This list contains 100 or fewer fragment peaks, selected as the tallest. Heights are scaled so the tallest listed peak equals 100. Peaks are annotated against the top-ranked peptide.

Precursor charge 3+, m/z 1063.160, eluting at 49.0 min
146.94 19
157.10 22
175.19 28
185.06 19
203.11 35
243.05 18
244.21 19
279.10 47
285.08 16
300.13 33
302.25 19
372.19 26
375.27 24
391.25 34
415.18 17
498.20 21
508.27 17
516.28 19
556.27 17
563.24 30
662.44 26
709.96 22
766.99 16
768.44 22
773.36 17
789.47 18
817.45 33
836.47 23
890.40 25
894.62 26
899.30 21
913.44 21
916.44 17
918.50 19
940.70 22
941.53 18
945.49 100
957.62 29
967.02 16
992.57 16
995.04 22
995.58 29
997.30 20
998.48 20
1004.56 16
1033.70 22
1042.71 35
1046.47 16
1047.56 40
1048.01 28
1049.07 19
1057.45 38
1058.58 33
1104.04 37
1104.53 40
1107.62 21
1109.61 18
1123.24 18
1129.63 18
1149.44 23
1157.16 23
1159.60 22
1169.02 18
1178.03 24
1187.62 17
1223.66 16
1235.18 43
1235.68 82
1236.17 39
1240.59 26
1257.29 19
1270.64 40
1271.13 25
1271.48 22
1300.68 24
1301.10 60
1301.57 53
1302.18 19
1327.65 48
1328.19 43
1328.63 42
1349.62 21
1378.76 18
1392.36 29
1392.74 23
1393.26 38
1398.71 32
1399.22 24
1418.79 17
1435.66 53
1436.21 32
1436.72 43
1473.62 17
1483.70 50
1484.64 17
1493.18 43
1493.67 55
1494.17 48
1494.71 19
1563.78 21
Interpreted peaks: y(1) = 146.94 | a(2) = 175.19 | b(2)-H2O = 185.06 | b(2) = 203.11 | y(2)-H2O = 244.21 | b(3)-H2O = 300.13 | y(3) = 375.27 | y(5) = 563.24 | y(7) = 789.47 | y(16)^2+ = 890.40 | y(8) = 918.50 | y(26)^3+ = 957.62 | y(9) = 1033.70 | y(19)^2+ = 1047.56 | prec-H2O^3+ = 1057.45 | y(20)^2+ = 1104.53 | y(21)^2+ = 1178.03 | y(22)^2+ = 1235.18 | y(23)^2+ = 1270.64 | y(24)^2+ = 1327.65 | y(12) = 1378.76 | y(25)^2+ = 1392.36 | y(13) = 1435.66 | y(27)^2+ = 1493.67 | y(14) = 1563.78
Candidate peptides:
  TTDSENADFLSNLTDKGETDDELLGMLDK | 0.99
Mods: none; Formula: C132H211N33O56S; Theoretical neutral mass: 3186.4398 Da; Bond coverage: 19 of 28; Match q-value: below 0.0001; Source protein: Anthranilate phosphoribosyltransferase (trpD, A9A298); Position in protein: 32-60; Species: Nitrosopumilus maritimus; Stretches of unproven order: S11-L13, T14-D15, E18-D20, G25-M26, L27-D28

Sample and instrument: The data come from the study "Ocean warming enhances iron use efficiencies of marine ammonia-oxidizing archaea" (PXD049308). Derived from Nitrosopumilus maritimus SCM1. Experimental condition: strain: SCM1; material: whole cells; medium: trace metal clean medium with 1 mM ammonia. Digestion of the proteins employed trypsin. MS used: Orbitrap Fusion. Fragment masses are of low resolution, good to about 0.5 m/z.